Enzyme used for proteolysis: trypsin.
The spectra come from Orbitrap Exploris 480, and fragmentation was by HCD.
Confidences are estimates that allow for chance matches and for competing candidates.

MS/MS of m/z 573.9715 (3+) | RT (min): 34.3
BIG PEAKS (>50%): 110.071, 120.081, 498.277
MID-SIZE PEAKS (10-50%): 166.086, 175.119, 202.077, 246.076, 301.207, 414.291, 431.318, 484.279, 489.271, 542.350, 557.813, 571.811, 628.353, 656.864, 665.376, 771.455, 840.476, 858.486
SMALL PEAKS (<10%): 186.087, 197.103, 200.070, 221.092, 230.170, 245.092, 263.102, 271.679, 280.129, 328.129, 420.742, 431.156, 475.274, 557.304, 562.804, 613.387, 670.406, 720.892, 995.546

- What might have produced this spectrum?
  (tmt)-ALQAGTSHFLGQNF [0.99]

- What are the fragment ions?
  110.071 Imm-H, 120.081 Imm-F, 166.086 y1, 186.087 GQ internal, 230.170 intact tag, 263.102 y2-NH3, 280.129 y2, 301.207 b1, 414.291 b2, 489.271 b8-H2O²⁺, 498.277 b8²⁺, 542.350 b3, 562.804 b9-H2O²⁺, 571.811 b9²⁺, 613.387 b4, 628.353 b10²⁺, 656.864 b11²⁺, 670.406 b5, 720.892 b12²⁺, 771.455 b6, 840.476 b7-H2O, 858.486 b7, 995.546 b8

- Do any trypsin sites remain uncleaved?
  It has none.

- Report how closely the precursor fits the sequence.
  With a calculated m/z of 573.9720, the error comes to -1.0 ppm.

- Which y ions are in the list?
  y1 and y2.

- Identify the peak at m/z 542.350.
  The ion b3 gives the peak at m/z 542.350; it corresponds to the first 3 residues (ALQ), charge 1+.